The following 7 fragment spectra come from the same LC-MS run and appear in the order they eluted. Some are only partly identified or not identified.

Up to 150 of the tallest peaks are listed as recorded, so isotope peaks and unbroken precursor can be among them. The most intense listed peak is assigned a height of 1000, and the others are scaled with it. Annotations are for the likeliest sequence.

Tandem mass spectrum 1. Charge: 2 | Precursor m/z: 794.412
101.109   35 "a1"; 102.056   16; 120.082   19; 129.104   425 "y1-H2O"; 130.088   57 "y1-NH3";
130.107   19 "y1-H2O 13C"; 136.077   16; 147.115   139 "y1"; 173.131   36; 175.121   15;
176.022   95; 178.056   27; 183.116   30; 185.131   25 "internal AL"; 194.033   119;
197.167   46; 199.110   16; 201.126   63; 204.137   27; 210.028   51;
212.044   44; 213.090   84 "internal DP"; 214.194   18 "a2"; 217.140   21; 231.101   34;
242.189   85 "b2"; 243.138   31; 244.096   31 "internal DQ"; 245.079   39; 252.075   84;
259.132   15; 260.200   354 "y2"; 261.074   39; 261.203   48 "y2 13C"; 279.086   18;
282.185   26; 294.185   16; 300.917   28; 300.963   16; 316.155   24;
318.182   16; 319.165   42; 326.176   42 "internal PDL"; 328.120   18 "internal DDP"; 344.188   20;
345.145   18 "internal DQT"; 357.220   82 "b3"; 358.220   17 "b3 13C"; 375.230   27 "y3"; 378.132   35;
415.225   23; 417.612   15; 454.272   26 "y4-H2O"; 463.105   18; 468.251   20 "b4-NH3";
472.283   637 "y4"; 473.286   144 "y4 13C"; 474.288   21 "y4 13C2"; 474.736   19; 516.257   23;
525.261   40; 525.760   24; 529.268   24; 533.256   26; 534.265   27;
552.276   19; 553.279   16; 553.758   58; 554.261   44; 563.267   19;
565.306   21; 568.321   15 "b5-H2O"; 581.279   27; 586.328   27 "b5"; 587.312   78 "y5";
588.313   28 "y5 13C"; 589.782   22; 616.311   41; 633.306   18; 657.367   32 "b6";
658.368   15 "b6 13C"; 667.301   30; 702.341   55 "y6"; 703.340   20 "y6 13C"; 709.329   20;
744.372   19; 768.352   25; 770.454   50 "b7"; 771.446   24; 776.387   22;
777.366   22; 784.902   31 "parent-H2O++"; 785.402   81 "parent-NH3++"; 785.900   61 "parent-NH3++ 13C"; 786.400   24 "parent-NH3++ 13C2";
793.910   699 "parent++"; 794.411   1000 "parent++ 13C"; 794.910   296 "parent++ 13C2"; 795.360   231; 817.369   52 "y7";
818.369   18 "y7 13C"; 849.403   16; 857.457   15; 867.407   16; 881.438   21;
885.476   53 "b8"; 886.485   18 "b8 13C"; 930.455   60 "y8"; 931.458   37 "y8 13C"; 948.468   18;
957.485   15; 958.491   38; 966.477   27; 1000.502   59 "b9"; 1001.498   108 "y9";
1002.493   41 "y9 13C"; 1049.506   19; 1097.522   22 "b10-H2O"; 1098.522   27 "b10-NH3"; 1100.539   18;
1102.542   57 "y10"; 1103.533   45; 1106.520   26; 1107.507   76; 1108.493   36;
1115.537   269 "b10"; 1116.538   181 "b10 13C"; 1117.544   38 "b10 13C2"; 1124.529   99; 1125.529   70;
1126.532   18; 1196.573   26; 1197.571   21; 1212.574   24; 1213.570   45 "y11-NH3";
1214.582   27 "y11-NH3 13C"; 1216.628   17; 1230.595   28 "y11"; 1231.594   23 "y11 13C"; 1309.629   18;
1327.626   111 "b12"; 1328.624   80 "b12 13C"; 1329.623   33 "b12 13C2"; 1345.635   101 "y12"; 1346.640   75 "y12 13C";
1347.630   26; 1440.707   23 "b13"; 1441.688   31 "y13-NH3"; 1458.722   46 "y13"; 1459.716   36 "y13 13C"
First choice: KIDQTALDDDPDLK via the M+1 peak
Confidence: confident, 99%

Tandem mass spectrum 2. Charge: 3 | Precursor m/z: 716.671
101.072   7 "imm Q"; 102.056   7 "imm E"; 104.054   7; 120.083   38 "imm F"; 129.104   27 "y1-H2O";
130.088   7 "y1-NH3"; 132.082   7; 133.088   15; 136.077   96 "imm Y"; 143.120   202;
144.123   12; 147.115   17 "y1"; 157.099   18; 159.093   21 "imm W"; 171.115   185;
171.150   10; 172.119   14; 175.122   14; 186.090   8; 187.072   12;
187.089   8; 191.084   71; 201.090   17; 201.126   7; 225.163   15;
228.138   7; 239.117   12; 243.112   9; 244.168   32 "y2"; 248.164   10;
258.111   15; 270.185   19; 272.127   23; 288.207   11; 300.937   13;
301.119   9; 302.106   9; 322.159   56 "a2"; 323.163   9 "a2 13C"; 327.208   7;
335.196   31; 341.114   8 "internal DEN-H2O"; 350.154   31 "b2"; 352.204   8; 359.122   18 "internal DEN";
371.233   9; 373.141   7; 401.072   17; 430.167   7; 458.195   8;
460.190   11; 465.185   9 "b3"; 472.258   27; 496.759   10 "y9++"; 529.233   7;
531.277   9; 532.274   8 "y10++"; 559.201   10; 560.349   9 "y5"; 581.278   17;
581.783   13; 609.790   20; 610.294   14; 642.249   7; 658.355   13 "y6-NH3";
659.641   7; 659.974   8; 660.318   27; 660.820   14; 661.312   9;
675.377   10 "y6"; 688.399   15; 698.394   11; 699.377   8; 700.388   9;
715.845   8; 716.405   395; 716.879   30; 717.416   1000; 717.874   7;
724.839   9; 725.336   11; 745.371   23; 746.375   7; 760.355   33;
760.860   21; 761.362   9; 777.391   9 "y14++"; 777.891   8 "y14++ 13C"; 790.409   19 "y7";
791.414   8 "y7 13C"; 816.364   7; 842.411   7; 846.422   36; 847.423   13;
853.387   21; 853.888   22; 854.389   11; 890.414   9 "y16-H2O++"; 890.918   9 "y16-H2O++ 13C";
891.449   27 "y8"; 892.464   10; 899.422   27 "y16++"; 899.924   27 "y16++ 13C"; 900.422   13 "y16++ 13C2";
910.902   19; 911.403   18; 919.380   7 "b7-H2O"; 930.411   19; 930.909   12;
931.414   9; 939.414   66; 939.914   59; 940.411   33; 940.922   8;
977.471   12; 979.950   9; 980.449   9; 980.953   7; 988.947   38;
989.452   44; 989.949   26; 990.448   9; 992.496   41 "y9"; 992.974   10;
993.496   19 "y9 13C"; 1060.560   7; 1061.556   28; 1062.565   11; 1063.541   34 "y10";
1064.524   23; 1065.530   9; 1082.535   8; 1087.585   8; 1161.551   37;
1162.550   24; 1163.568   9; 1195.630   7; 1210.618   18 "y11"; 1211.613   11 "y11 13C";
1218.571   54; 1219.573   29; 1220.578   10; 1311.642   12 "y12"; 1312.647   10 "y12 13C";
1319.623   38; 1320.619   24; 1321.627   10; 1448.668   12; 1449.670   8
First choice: YWDENQTFATTDDTSKPK via the M+1 peak
Confidence: confident, 99%

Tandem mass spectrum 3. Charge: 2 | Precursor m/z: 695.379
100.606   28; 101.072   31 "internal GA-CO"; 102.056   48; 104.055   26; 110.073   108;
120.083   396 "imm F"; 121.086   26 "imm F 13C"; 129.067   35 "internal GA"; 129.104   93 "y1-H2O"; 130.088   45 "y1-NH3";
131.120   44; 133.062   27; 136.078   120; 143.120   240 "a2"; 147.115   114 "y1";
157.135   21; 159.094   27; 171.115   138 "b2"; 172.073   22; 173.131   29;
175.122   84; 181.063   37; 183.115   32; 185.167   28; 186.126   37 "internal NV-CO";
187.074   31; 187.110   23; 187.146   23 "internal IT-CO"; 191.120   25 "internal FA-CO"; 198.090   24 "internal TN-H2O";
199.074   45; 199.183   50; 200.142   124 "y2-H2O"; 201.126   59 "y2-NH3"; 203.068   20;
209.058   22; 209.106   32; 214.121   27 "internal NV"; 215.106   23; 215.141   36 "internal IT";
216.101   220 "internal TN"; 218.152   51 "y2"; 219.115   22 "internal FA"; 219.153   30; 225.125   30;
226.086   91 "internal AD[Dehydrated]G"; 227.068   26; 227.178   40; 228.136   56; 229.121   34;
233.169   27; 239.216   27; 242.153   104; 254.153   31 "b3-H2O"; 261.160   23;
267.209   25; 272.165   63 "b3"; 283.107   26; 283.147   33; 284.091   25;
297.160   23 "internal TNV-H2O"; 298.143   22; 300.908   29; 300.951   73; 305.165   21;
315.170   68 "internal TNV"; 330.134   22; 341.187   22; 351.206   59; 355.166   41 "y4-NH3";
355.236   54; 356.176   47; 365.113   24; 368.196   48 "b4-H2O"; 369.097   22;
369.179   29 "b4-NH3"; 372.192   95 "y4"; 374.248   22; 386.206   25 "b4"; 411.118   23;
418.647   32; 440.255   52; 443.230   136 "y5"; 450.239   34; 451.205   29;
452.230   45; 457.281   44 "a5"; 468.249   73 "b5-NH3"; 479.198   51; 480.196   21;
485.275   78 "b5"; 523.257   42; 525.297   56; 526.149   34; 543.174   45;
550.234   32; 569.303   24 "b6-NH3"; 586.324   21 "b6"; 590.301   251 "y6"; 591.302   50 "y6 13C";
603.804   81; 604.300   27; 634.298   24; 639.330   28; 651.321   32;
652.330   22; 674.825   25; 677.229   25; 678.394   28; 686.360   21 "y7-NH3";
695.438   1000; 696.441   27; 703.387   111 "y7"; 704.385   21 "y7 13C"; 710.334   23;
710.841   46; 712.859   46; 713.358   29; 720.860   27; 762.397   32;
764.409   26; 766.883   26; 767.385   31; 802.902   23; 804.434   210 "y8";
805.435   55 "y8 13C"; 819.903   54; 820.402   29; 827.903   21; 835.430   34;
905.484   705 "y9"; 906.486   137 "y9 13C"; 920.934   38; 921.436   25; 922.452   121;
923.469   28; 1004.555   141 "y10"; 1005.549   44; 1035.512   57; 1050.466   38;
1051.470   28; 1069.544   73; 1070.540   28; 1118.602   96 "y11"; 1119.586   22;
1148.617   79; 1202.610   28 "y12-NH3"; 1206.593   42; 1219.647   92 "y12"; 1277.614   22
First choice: GITNVTTIFAD[Dehydrated]GAK
Confidence: fairly confident, 85%

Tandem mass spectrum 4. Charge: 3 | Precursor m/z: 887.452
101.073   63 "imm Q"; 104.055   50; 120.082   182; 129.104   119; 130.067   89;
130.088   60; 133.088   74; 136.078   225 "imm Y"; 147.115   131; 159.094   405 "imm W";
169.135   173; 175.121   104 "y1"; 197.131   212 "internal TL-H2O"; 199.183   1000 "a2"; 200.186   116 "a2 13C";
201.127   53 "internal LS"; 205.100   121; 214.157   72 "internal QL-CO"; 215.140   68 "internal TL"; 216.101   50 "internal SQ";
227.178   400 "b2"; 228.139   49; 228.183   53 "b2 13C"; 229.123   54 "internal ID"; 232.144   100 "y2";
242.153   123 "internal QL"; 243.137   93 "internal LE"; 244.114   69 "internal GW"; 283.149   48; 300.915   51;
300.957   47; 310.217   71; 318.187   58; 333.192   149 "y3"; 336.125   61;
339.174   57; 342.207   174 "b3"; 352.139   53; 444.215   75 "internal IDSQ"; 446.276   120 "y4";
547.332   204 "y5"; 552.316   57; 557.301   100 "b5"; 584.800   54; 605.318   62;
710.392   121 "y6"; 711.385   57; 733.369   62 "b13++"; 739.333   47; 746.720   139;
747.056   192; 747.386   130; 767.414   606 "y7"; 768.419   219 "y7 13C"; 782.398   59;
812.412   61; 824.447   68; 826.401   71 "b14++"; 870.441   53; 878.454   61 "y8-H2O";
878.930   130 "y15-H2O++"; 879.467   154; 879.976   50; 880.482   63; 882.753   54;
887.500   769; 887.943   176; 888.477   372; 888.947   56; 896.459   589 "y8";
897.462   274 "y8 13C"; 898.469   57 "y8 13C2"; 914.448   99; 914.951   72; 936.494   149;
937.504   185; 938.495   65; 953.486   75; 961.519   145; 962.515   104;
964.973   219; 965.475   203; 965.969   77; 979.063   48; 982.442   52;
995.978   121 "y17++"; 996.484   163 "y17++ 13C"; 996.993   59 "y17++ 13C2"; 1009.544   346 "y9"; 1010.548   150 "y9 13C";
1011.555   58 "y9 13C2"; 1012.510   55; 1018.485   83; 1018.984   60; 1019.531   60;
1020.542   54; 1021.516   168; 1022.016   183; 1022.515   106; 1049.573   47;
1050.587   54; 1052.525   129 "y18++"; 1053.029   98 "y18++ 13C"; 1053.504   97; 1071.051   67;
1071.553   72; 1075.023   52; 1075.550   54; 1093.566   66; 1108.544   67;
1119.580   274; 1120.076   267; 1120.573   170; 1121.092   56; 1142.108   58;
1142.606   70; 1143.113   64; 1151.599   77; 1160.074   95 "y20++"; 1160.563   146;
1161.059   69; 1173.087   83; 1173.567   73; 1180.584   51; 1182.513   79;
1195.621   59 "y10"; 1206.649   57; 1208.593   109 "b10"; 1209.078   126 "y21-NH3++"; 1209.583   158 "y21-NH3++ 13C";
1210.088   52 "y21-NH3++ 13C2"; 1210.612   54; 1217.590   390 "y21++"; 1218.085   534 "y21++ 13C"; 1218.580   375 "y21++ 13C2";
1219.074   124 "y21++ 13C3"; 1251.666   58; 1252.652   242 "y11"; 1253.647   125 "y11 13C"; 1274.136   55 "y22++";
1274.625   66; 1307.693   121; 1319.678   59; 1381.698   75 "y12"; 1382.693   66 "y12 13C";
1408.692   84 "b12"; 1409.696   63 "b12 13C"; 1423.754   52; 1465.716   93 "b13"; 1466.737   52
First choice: IIDSQLSEH[Carbamidomethyl]QAEGWLEGYTLTGR
Confidence: leaning, 65%
Also possible: IIDSQLSE[Carbamidomethyl]HQAEGWLEGYTLTGR, doubtful, 5%
Positional isomers that this scan does not fully resolve.

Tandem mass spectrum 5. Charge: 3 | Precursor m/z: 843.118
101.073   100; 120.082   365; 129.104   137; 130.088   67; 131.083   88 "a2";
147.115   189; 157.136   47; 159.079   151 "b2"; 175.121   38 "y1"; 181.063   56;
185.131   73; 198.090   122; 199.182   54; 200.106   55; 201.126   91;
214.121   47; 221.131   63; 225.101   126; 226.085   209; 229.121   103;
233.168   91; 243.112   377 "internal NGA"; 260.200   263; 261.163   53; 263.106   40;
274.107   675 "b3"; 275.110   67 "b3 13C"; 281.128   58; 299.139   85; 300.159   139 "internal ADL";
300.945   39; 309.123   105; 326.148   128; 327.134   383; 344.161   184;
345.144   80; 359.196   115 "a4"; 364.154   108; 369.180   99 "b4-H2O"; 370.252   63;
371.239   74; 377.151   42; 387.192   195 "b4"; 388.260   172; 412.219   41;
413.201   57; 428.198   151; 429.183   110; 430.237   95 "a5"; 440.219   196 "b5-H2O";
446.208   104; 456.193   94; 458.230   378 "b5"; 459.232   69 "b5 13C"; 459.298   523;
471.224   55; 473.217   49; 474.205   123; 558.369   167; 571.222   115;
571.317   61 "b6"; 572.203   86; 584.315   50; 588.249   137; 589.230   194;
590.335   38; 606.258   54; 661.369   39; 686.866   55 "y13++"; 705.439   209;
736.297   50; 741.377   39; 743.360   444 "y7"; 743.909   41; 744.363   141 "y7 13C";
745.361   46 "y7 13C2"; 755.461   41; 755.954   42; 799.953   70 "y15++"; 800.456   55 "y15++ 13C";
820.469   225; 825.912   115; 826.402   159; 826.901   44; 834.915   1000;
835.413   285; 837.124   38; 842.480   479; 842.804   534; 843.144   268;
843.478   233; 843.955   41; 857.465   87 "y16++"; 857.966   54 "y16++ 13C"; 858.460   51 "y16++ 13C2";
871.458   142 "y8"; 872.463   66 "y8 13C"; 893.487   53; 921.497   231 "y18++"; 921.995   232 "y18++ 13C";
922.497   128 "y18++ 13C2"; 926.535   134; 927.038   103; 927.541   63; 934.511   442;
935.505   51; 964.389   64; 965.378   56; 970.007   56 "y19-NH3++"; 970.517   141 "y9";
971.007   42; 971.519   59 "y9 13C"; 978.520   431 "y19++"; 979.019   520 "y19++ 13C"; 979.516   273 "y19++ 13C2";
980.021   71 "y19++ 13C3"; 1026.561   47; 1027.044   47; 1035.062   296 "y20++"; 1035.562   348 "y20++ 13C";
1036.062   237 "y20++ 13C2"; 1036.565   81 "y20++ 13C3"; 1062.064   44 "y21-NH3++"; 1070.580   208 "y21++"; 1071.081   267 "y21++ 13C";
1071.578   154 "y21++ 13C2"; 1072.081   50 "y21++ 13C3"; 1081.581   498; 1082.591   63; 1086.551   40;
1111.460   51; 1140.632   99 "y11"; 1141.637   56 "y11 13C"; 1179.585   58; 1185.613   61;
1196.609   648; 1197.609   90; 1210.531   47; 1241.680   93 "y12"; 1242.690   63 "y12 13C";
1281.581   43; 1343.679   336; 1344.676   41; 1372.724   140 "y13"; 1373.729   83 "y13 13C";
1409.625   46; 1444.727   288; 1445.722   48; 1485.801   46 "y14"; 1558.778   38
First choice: SADLAINGADLIMTGLVKPGPEMGR via the M+1 peak
Confidence: confident, 99%

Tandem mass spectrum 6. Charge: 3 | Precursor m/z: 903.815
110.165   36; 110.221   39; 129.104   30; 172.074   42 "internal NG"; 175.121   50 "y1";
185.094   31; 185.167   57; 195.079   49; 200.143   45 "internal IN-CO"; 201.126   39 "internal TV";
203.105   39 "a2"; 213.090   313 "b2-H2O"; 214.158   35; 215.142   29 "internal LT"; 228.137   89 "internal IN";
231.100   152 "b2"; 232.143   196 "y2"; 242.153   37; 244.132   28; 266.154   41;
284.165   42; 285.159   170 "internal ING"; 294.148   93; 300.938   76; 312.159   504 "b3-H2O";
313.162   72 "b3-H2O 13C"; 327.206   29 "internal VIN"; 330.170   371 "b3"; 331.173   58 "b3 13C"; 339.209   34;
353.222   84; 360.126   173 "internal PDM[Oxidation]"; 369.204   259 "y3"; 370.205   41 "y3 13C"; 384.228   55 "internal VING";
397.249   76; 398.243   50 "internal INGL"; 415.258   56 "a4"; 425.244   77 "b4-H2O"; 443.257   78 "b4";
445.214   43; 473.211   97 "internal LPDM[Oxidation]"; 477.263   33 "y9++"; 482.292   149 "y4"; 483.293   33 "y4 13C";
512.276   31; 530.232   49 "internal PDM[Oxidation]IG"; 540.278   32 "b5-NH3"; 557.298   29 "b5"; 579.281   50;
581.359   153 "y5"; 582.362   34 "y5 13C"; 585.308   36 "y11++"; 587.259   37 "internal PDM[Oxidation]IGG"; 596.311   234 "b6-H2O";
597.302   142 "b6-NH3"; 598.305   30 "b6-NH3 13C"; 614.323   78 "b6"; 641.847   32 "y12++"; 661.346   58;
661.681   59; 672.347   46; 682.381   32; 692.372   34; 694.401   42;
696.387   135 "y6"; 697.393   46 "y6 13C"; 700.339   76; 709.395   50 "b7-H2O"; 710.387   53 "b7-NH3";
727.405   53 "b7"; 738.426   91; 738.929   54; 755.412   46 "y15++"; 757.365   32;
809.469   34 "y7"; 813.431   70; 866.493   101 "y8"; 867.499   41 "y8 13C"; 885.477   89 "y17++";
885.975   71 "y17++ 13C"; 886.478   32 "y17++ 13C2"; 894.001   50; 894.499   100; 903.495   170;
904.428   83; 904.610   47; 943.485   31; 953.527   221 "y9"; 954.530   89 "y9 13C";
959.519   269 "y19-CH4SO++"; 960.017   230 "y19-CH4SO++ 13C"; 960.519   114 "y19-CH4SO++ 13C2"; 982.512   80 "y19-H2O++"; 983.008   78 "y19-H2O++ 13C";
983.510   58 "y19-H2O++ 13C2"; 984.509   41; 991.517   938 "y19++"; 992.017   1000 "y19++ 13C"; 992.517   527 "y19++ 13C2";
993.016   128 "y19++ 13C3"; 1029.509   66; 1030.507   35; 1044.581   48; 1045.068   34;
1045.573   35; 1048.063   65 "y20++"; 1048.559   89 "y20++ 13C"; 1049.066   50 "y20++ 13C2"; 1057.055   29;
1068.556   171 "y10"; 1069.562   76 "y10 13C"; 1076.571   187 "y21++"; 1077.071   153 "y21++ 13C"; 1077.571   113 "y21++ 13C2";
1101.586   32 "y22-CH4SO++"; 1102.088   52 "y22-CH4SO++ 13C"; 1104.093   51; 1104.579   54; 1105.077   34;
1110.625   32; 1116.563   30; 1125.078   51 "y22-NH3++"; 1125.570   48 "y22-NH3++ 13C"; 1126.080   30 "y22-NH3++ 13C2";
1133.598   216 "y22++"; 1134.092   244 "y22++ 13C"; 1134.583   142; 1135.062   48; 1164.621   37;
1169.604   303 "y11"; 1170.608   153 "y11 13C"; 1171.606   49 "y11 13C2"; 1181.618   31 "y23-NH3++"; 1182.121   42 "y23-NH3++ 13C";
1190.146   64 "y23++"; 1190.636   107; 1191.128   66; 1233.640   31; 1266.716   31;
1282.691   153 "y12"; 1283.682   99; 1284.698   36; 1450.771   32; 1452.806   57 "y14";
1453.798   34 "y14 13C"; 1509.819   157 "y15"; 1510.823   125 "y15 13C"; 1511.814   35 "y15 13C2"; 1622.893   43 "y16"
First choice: ETVINGLPDM[Oxidation]IGGLLTDSGIDVIHGR via the M+1 peak
Confidence: confident, 99%

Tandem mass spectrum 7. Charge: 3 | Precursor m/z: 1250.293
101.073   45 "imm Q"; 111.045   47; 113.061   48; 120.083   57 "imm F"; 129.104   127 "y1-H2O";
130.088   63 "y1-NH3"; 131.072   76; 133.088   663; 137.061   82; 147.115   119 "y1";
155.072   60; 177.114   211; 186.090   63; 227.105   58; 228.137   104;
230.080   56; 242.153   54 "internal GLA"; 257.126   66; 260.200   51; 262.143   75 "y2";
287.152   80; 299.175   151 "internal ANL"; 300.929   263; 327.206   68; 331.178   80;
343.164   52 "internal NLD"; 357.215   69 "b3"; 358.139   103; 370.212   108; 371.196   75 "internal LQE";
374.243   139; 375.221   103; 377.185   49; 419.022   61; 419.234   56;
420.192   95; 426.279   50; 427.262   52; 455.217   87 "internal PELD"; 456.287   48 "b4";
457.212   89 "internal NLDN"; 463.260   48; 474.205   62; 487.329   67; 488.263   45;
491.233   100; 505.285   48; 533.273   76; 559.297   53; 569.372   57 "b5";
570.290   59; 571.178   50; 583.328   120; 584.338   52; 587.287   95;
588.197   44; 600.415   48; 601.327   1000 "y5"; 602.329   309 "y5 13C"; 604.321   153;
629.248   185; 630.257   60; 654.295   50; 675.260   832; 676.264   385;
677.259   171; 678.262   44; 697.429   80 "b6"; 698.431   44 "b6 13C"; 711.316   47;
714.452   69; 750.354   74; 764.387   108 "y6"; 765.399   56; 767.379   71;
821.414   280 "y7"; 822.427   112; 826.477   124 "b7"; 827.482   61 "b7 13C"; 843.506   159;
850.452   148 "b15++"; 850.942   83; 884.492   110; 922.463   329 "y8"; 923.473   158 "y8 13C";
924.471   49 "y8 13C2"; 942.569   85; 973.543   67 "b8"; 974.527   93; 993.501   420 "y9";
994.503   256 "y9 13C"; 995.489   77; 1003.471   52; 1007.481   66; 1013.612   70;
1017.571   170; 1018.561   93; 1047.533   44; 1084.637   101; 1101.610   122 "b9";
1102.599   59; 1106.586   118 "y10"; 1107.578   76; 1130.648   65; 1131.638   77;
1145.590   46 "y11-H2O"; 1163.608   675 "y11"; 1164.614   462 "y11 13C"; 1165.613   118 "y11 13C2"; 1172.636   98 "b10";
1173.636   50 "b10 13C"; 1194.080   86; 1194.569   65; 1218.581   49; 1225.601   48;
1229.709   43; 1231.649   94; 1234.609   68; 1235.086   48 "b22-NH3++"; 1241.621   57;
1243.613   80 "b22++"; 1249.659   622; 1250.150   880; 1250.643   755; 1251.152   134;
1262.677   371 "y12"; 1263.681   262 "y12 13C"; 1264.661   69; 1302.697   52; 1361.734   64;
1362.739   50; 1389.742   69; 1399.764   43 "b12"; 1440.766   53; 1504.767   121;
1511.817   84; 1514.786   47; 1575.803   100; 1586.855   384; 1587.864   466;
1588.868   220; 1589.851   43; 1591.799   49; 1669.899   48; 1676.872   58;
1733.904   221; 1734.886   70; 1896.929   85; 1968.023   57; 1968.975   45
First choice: IKDVLQEFQANLDNAVEN[Deamidated]DNDVVGLATGYPELDK via the M+1 peak
Confidence: doubtful, 35%
Also possible: IKDVLQEFQANLDNAVENDN[Deamidated]DVVGLATGYPELDK via the M+1 peak, doubtful, 25%; IKDVLQEFQANLDN[Deamidated]AVENDNDVVGLATGYPELDK via the M+1 peak, doubtful, 20%; IKDVLQEFQAN[Deamidated]LDNAVENDNDVVGLATGYPELDK via the M+1 peak, doubtful, 10%

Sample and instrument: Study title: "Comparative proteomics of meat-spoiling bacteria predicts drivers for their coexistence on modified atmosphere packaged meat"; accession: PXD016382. Sample conditions: material: bacterial cells; medium: meat simulation medium; time: exponential growth phase. The proteins underwent trypsin digestion. Mass spectrometer: Q Exactive HF-X. Fragmentation method: HCD.